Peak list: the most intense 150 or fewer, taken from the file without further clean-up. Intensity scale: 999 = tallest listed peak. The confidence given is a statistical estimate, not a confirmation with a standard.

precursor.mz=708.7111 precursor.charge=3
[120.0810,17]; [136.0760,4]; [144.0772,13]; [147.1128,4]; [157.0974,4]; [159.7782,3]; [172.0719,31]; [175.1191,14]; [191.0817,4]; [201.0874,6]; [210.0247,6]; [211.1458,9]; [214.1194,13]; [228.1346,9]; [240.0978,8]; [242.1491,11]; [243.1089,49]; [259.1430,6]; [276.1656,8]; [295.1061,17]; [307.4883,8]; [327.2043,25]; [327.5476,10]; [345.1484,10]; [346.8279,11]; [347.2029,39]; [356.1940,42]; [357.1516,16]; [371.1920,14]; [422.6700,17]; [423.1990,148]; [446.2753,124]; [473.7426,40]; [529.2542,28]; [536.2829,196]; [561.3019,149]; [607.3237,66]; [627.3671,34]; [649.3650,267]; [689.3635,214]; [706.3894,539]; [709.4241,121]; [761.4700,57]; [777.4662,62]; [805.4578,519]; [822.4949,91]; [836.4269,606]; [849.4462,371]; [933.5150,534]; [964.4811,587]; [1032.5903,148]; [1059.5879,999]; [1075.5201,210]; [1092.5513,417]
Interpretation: [+43.0058]-ELHLLGVQVQQFQDVATR
Match confidence: 0.80
Runners-up: none found
Observed mass: 2123.111 Da
Ion assignments: 120.08 imm. F, 157.10 internal GV, 175.12 y(1), 228.13 internal VQ, 259.14 y(2)-NH3, 276.17 y(2), 327.20 internal VQV, 347.20 y(3), 356.19 internal QVQ, 423.20 b(3), 446.28 y(4), 473.74 y(8)-H2O++, 536.28 b(4), 561.30 y(5), 649.37 b(5), 689.36 y(6), 706.39 b(6), 777.47 a(7), 805.46 b(7), 836.43 y(7), 933.52 b(8), 964.48 y(8), 1032.59 b(9), 1075.52 y(9)-NH3, 1092.55 y(9)

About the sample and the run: Organism of origin: Homo sapiens. Recorded for this sample: clinical group: ovarian cancer metastasis; extract: ECM enrichment, urea solubilization, trypsin digest. Protease for the digest: trypsin. The spectra were recorded on Q Exactive.